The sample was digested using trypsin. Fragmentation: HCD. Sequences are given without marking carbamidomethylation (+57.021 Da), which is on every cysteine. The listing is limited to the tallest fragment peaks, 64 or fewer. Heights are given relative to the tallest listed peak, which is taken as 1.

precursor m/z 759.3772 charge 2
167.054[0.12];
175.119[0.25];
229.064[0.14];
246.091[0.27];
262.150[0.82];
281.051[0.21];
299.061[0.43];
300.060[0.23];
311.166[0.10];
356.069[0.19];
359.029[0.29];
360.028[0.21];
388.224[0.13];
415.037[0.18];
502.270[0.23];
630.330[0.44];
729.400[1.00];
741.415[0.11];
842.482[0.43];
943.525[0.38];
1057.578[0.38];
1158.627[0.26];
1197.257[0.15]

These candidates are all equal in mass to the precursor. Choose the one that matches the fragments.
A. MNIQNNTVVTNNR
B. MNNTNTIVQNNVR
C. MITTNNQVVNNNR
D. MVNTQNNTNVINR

Pick B, MNNTNTIVQNNVR.

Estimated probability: 99%
Fragment matches: 175.119 is y1; 388.224 is y3; 502.270 is y4; 630.330 is y5; 729.400 is y6; 842.482 is y7; 943.525 is y8; 1057.578 is y9; 1158.627 is y10; 246.091 is b2; 229.064 is b2-17